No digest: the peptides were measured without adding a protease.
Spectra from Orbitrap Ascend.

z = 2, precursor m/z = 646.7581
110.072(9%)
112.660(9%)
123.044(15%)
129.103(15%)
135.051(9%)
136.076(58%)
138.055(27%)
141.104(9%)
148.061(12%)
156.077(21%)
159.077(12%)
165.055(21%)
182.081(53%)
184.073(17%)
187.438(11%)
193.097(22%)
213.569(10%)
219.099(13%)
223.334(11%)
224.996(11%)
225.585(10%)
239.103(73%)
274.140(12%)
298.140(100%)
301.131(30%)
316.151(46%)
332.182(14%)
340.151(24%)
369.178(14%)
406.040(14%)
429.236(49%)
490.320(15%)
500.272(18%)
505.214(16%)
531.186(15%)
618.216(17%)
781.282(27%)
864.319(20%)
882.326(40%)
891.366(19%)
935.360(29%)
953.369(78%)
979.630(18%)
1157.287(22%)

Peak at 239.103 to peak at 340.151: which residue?
gap=101.048; residue=threonine (T); residue mass=101.048

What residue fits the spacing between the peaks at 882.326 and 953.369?
The spacing comes out at 71.043. That corresponds to alanine (A), residue mass 71.037.

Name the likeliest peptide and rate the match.
  YHDDSYTATGY | firm

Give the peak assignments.
182.081 y1 | 239.103 y2 | 340.151 y3 | 301.131 b2 | 531.186 b4 | 618.216 b5 | 781.282 b6 | 882.326 b7 | 953.369 b8 | 864.319 b7-H2O | 935.360 b8-H2O | 159.077 internal-TG | 274.140 internal-TAT | 110.072 H immonium | 136.076 Y immonium

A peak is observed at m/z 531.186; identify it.
You are looking at b4 at m/z 531.186, which corresponds to the first 4 residues (YHDD), charge 1+.

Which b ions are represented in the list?
b2, b4, b5, b6, b7 and b8.